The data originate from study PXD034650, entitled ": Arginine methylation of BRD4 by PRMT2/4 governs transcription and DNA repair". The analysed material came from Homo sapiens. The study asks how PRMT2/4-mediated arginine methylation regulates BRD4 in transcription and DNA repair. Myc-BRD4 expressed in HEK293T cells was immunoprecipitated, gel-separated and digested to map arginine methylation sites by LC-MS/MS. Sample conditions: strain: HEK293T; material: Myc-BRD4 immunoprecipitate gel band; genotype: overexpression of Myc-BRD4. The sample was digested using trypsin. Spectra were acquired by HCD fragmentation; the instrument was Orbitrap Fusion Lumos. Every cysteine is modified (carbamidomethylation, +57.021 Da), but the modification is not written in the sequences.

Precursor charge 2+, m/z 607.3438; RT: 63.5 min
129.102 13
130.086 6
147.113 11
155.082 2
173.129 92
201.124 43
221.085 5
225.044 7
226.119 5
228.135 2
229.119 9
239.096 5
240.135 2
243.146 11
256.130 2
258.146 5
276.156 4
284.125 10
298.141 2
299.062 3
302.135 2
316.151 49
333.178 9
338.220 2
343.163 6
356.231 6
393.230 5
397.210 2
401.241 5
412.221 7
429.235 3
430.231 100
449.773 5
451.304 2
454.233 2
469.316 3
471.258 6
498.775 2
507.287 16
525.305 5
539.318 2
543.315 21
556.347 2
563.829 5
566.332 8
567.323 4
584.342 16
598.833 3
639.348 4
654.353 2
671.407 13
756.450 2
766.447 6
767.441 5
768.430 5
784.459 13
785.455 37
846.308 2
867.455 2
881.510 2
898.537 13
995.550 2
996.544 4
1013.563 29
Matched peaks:
ion	m/z
y(1)+	147.113
y(2)+	276.156
y(3)+	333.178
y(4)+	430.231
y(5)+	543.315
y(6)+	671.407
y(7)+	785.455
y(7)++	393.230
y(8)+	898.537
y(8)++	449.773
y(9)+	1013.563
y(9)++	507.287
y(10)++	563.829
b(2)+	201.124
b(3)+	316.151
b(4)+	429.235
b(7)+	784.459
b(8)+	881.510
y(1)-H2O+	129.102
y(1)-NH3+	130.086
y(2)-H2O+	258.146
y(4)-H2O+	412.221
y(5)-H2O+	525.305
y(7)-NH3+	768.430
y(9)-H2O+	995.550
y(9)-NH3+	996.544
y(9)-NH3++	498.775
b(3)-H2O+	298.141
b(6)-NH3+	654.353
b(7)-H2O+	766.447
a(2)+	173.129
a(4)+	401.241
parent-NH3++	598.833
internal PG	155.082
internal IN	228.135
internal LD	229.119
internal NK	243.146
internal PGE	284.125
internal DIN	343.163
internal INK	356.231
internal LPGE	397.210
internal INKL	469.316
internal DINK	471.258
Call: SLDINKLPGEK (firm)
Calculated mass: 1212.6714 Da
Precursor error: +1.4 ppm
Matched intensity: 87%
Bonds covered: 10 of 10
Neutral mass: 1212.673 Da
Order not fixed by the main ion series: none